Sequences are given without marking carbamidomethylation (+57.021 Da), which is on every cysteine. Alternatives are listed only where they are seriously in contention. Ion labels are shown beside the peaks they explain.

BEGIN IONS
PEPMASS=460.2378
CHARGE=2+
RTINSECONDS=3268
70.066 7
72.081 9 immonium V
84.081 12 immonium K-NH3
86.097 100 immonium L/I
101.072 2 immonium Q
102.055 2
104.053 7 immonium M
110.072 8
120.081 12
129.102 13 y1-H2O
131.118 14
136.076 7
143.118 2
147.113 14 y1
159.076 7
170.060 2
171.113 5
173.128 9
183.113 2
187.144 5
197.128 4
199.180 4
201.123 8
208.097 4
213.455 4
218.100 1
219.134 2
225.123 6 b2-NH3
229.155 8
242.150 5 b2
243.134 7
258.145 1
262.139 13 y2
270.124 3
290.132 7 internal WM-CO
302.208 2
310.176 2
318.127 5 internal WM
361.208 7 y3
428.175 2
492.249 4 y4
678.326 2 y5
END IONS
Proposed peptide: LQWMVDK
Match confidence: confident
Monoisotopic mass: 918.4633 Da | Error: -2.5 ppm | Backbone bonds with an ion: 5 of 6 | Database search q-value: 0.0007 | Protein: Glutamate--tRNA ligase, cytoplasmic (GUS1, P46655) | Location: 443-449 | Stretches of unproven order: L1-Q2

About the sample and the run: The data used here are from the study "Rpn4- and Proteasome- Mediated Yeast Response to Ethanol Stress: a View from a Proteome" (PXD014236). The sample under study is from Saccharomyces cerevisiae. Cells lysed by sonication in ProteaseMAX, reduced, alkylated, trypsin digested, desalted on Oasis HLB. Nano LC C18 (120 min gradient) on Q Exactive HF, DDA top 15. Proteins were cut into peptides with trypsin. The instrument was Q Exactive HF.